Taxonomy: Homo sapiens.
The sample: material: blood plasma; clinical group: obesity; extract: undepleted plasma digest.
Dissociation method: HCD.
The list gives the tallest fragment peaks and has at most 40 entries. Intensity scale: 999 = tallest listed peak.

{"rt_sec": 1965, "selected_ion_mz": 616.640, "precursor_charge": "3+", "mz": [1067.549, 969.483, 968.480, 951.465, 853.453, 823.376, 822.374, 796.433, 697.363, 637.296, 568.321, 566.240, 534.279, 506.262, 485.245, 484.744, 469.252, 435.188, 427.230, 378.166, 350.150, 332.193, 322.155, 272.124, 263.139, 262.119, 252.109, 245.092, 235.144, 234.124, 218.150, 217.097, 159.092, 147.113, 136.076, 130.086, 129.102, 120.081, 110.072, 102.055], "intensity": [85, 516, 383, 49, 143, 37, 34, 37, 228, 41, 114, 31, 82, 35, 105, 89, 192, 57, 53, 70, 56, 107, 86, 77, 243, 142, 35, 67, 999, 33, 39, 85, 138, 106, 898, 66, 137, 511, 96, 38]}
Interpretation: (ac)-KFNWYVDGVEVHNAK
Match confidence: strong, 95%
Monoisotopic mass: 1846.9002 Da | Share of listed intensity explained: 86% | Observed mass: 1846.898 Da
Assignments: y1 = 147.113 | y2 = 218.150 | y3 = 332.193 | y4 = 469.252 | y5 = 568.321 | y6 = 697.363 | y7 = 796.433 | y8 = 853.453 | y8^2+ = 427.230 | y9 = 968.480 | y9^2+ = 484.744 | y10 = 1067.549 | y10^2+ = 534.279 | y1-18 = 129.102 | y1-17 = 130.086 | internal-FN-28 = 234.124 | internal-YV-28 = 235.144 | internal-HN = 252.109 | internal-FN = 262.119 | internal-YV = 263.139 | internal-VDG = 272.124 | internal-WY-28 = 322.155 | internal-WY = 350.150 | internal-YVD = 378.166 | internal-YVDG = 435.188 | immonium E = 102.055 | immonium H = 110.072 | immonium F = 120.081 | immonium Y = 136.076 | immonium W = 159.092 | y9^2+ M+1 = 485.245